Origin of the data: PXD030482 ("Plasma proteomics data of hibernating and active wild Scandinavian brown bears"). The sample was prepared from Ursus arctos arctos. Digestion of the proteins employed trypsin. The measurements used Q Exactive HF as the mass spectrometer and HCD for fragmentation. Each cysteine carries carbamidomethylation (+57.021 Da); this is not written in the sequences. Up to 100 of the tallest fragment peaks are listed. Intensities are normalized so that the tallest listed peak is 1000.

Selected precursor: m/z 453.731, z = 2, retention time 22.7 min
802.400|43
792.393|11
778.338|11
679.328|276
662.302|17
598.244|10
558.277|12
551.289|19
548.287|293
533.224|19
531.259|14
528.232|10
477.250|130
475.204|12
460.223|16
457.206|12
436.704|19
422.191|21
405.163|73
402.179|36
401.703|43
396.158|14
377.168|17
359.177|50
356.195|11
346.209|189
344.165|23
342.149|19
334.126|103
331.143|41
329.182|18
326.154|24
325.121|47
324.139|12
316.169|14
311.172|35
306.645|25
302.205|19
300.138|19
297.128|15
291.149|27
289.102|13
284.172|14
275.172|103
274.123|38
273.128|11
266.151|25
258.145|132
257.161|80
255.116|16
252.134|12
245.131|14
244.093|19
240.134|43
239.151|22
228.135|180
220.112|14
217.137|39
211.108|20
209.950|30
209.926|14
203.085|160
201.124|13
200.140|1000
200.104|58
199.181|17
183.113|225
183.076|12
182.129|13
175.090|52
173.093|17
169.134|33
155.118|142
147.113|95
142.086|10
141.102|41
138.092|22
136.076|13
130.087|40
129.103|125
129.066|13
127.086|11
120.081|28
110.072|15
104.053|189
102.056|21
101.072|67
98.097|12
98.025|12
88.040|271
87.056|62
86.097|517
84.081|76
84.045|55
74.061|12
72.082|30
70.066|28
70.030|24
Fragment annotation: 147.113 = y1, 275.172 = y2, 346.209 = y3, 477.250 = y4, 548.287 = y5, 679.328 = y6, 228.135 = b2, 359.177 = b3, 129.103 = y1-18, 130.087 = y1-17, 257.161 = y2-18, 258.145 = y2-17, 329.182 = y3-17, 460.223 = y4-17, 531.259 = y5-17, 662.302 = y6-17, 211.108 = b2-17, 342.149 = b3-17, 87.056 = a1, 200.140 = a2, 175.090 = int MA-28, 200.104 = int AQ, 203.085 = int MA, 217.137 = int LM-28, 245.131 = int LM, 274.123 = int AMA, 316.169 = int LMA, 331.143 = int MAQ, 334.126 = int MAM, 402.179 = int AMAQ, 405.163 = int MAMA, 84.045 = imm Q-17, 84.081 = imm K-17, 86.097 = imm L/I, 101.072 = imm Q, 104.053 = imm M
Proposed peptide: NLMAMAQK
Estimated confidence: high
Next best: none
Formula: C37H67N11O11S2
Matched intensity: 71%
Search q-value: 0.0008
Stretches of unproven order: N1-L2